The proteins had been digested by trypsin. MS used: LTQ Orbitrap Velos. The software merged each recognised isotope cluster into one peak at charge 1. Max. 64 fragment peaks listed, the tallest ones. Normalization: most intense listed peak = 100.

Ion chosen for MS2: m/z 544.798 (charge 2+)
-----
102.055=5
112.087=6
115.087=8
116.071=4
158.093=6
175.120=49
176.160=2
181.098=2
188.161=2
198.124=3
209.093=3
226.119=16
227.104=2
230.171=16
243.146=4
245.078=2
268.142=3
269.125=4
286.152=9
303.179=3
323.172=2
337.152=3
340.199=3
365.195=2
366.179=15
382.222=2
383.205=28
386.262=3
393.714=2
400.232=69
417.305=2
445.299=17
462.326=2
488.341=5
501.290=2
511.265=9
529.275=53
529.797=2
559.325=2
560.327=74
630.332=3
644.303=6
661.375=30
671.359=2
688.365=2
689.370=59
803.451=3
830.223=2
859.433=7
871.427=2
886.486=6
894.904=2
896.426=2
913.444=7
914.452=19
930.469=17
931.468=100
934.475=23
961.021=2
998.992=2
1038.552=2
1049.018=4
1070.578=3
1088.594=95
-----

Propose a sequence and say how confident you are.
SK(tmt)DEPQR
P(correct): 99%
Competing matches: n/a

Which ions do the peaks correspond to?
102.055 = Imm-E, 112.087 = Imm-R-17, 158.093 = y1-17, 175.120 = y1, 198.124 = internal PQ-28, 209.093 = internal EP-18, 226.119 = internal PQ, 227.104 = internal EP, 230.171 = cleaved tag, 245.078 = internal DE, 286.152 = y2-17, 303.179 = y2, 382.222 = y3-18, 383.205 = y3-17, 393.714 = b5^2, 400.232 = y3, 417.305 = a2, 445.299 = b2, 511.265 = y4-18, 529.275 = y4, 560.327 = b3, 644.303 = y5, 661.375 = a4, 671.359 = b4-18, 689.370 = b4, 1088.594 = precursor